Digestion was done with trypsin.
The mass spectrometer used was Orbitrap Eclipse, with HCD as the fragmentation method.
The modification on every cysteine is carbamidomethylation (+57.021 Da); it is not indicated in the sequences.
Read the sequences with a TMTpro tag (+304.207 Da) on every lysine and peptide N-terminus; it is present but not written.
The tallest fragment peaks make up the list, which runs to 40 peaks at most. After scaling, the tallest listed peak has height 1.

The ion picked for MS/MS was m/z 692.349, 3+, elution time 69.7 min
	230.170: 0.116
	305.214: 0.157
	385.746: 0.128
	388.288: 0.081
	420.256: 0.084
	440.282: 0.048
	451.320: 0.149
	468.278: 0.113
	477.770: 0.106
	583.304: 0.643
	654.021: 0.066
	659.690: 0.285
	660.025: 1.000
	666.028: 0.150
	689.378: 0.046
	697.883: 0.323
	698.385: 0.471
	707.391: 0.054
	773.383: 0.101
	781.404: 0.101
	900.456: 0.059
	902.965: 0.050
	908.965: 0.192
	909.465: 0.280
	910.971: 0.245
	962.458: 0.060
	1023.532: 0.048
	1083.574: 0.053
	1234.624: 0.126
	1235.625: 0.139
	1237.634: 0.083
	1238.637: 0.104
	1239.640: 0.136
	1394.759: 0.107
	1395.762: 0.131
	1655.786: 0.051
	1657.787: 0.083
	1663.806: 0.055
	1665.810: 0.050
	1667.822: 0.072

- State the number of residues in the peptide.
  Peptide length = 11 residues.

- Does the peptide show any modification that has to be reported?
  Yes, it is modified: phosphorylation on S8.

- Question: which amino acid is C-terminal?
  K, that is, lysine.

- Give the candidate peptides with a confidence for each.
  YDPTIEDS(ph)YRK
Estimated confidence: very high, 99%

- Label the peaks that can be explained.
  whole tag at 305.214, y3^2+ at 385.746, y4-H3PO4^2+ at 420.256, a1 at 440.282, y1 at 451.320, b1 at 468.278, y5-H3PO4^2+ at 477.770, b2 at 583.304, precursor-H3PO4^3+ at 659.690, y9-H3PO4^2+ at 697.883, y9-H3PO4^2+ isotope at 698.385, b4 at 781.404, b6 at 1023.532, y6-H3PO4 at 1083.574, y9-H3PO4 at 1394.759, y9-H3PO4 isotope at 1395.762

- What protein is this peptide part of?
  GTPase KRas (Kras, P32883), residues 32 to 42; number of other genes with the same peptide: 7.